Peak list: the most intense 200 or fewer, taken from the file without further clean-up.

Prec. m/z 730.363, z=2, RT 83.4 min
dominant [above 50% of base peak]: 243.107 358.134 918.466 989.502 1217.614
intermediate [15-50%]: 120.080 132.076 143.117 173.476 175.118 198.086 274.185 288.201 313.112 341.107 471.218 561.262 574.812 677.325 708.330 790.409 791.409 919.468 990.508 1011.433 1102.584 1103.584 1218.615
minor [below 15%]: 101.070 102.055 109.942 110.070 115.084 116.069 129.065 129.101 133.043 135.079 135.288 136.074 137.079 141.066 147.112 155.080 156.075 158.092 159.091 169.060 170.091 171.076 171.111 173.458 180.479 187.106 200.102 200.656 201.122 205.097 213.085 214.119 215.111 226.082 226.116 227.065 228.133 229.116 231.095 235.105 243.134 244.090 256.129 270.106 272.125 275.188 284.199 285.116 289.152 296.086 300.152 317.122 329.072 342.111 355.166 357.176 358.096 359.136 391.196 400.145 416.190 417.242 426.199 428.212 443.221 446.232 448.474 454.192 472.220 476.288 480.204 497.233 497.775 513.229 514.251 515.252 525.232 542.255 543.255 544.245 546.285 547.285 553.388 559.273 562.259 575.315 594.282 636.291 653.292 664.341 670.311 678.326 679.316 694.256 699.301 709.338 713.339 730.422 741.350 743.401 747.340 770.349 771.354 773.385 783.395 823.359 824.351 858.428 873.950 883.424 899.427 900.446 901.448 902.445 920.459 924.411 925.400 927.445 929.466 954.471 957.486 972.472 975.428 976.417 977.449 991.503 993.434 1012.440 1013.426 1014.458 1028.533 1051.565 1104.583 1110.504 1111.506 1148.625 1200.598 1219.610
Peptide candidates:
1. [+57.0215]-GQDLAQIMEEIR | uncertain, 55%
2. none of these | uncertain, 45%
Precursor neutral mass: 1458.711 Da
Annotated peaks:
- 989.502: y8
- 1217.614: y10
- 358.134: b3
- 918.466: y7
- 243.107: b2
- 677.325: y5
- 790.409: y6
- 990.508: y8 isotope
- 1218.615: y10 isotope
- 1102.584: y9
- 919.468: y7 isotope
- 341.107: b3-NH3
- 288.201: y2
- 175.118: y1
- 471.218: b4
- 1103.584: y9 isotope
- 791.409: y6 isotope
- 678.326: y5 isotope
- 542.255: b5
- 244.090: int(QD)
- 546.285: y4
- 991.503: y8 2nd isotope
- 359.136: b3 isotope
- 417.242: y3
- 454.192: b4-NH3
- 443.221: a4
- 670.311: b6
- 543.255: b5 isotope
- 1219.610: y10 2nd isotope
- 525.232: b5-NH3
- 215.111: a2
- 1104.583: y9 2nd isotope
- 201.122: int(DL-CO)
- 783.395: b7
- 342.111: b3-NH3 isotope
- 226.082: b2-NH3
- 101.070: imm(Q)
- 357.176: int(QDL)
- 243.134: int(EI)
- 547.285: y4 isotope
- 972.472: y8-NH3
- 428.212: int(QDLA)
- 773.385: y6-NH3
- 472.220: b4 isotope
- 300.152: int(DLA)
- 229.116: int(DL)
- 158.092: y1-NH3
- 200.102: int(AQ)
- 102.055: imm(E)

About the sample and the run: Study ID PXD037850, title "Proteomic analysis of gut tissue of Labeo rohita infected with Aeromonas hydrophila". In terms of species, the sample is from Labeo rohita. Recorded for this sample: material: intestine tissue; treatment: vehicle (PBS injection); time: 48 hours post infection. The proteins were cleaved with trypsin. Measured on Orbitrap Fusion (HCD).